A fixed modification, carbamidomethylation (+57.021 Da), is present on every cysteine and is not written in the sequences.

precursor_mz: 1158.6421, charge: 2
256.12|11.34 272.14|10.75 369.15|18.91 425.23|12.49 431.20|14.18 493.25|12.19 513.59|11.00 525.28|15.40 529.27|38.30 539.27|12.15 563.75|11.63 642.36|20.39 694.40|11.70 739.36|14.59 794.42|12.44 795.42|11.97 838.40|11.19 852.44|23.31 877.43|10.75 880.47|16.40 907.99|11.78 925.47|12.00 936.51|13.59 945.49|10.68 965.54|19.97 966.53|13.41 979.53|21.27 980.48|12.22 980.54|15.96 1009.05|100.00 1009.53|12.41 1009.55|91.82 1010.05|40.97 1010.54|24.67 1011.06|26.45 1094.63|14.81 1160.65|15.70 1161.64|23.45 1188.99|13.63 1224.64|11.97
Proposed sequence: WLPAAEALLQMIVTHLPSPTK
Confidence: 0.99
PTMs: none; Elemental formula: C108H174N26O28S; Cleavages seen: 11 of 20; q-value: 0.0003; Protein match: Elongation factor 2 (EF2, Q9M655); Residues the ladder does not order: W1-L2, P3-A4, E6-A7, Q10-M11, T14-H15, P17-K21
Ion assignments:
529.27: y5
642.36: y6
880.47: y8
979.53: y9
925.47: y17++
1009.05: y19++
539.27: b5
739.36: b7
852.44: b8
965.54: b9
1224.64: b11
272.14: a2
369.15: a3
966.53: b9 isotope
980.48: y9 isotope

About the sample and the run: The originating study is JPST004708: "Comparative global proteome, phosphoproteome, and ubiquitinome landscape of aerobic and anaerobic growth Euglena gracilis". The specimen is from Euglena gracilis. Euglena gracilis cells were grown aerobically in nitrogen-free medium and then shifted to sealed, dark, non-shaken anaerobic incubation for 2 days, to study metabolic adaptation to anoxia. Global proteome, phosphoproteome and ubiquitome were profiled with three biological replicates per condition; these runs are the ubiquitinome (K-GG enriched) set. Enzyme used for proteolysis: trypsin. The fragment scans are low resolution (about ±0.5 m/z).